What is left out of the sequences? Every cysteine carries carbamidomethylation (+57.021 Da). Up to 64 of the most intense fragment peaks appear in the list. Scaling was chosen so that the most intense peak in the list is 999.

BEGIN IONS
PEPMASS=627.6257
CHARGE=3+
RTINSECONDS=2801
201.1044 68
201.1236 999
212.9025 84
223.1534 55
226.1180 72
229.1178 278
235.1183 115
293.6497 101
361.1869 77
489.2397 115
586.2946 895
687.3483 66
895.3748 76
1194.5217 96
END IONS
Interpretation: DIAPHLTTDDDTPQGER (confidence 0.90)
Mods: none | Theoretical neutral mass: 1879.8548 Da | Explained intensity: 91% | Precursor neutral mass: 1879.855 Da | Order not fixed by the main ion series: D1-I2, A3-D11, G15-R17
Fragment matches:
361.1869 → y3
489.2397 → y4
586.2946 → y5
293.6497 → y5^2
687.3483 → y6
229.1178 → b2
1194.5217 → b11
201.1236 → a2
226.1180 → PQ internal
235.1183 → PH internal

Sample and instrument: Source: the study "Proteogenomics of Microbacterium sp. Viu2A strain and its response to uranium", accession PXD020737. The sample under study is from Microbacterium sp. Sample conditions: strain: Viu2A. Peptides were produced with trypsin as the protease. Which instrument? Q Exactive HF.